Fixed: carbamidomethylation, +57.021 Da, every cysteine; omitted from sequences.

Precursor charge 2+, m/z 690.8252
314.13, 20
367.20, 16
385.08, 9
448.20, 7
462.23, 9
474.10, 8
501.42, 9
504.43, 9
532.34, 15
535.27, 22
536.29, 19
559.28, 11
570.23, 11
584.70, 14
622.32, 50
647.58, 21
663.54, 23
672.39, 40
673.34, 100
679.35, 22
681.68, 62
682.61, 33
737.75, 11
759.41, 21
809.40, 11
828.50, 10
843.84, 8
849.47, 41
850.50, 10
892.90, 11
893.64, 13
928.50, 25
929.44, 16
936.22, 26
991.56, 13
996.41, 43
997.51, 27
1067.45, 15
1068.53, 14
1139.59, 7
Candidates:
* (+26.02)-EGTAFNISSWDK - moderate, 80%
Neutral mass: 1379.636 Da
Identified fragments: 314.13 (b3) | 367.20 (b4-18) | 385.08 (b4) | 448.20 (y3) | 532.34 (b5) | 535.27 (y4) | 622.32 (y5) | 681.68 (prec-18(2+)) | 759.41 (b7) | 828.50 (b8-18) | 849.47 (y7) | 850.50 (y7 isotope) | 996.41 (y8) | 997.51 (y8 isotope) | 1067.45 (y9)

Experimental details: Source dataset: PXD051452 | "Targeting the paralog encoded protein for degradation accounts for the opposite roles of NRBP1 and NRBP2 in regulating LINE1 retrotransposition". The sample originates from Homo sapiens. Conditions of this sample: strain: MCF-7; material: cells; extract: immunoprecipitate, in-gel trypsin digest. Proteolysis was carried out with trypsin. The fragment scans are low resolution (about ±0.5 m/z).